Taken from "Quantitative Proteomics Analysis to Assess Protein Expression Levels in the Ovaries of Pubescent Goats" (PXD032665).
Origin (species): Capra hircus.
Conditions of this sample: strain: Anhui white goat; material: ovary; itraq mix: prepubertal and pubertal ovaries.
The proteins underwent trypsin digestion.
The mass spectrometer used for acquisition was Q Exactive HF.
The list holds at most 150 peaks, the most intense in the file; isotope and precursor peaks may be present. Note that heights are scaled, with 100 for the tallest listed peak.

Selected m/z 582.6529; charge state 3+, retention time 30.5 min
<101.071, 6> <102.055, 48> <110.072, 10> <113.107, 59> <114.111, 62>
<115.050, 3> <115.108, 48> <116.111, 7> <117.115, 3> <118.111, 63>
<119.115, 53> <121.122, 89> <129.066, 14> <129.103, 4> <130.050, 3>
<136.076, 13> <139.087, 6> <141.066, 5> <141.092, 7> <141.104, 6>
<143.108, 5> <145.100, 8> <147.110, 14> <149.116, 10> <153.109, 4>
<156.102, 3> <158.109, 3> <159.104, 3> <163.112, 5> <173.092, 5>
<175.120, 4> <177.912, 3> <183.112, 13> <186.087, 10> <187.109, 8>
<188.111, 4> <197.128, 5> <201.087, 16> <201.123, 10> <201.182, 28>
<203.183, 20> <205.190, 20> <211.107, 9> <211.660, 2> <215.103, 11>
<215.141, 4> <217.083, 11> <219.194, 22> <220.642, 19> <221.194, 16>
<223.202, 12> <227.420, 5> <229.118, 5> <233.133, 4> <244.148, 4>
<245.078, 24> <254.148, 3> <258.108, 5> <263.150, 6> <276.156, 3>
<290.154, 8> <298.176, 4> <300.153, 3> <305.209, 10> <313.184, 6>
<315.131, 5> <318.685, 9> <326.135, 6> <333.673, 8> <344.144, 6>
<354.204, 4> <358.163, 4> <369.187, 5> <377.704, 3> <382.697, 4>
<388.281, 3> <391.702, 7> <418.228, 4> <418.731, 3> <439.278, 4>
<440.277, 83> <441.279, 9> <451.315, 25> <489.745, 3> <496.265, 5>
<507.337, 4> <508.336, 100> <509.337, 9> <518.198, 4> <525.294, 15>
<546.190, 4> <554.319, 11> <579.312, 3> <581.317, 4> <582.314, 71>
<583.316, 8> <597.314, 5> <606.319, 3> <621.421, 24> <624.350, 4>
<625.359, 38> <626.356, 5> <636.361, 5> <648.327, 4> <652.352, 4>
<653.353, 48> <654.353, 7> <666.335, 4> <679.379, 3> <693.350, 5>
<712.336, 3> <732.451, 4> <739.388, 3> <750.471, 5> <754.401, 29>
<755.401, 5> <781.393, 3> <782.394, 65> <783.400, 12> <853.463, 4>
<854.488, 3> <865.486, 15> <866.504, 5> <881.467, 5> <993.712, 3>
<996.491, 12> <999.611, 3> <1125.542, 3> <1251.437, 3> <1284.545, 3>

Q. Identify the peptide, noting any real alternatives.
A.
- [+304.2054]-YGGAEVDELGK[+304.2054], high, 99%

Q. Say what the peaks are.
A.
y1	451.32
y2	508.34
y3	621.42
y4	750.47
y5	865.49
b2	525.29
b4	653.35
b5	782.39
b6	881.47
b7	996.49
b8	1125.54
y4-H2O	732.45
a1	440.28
a3	554.32
a4	625.36
a5	754.40
a6	853.46
int. GGA	186.09
int. GAE	258.11
int. AEV	300.15
int. GGAE	315.13
int. EVD-H2O	326.14
int. EVD	344.14
immonium E	102.06
immonium Y	136.08
tag ion	305.21
tag reporter	113.11
tag reporter	114.11
tag reporter	115.11
tag reporter	116.11
tag reporter	117.12
tag reporter	118.11
tag reporter	119.12
tag reporter	121.12
a1 iso1	441.28
y2 iso1	509.34
a4 iso1	626.36
b4 iso1	654.35
a5 iso1	755.40
b5 iso1	783.40

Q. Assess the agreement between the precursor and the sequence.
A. Theoretical m/z = 582.6558, thus error = -5.0 ppm.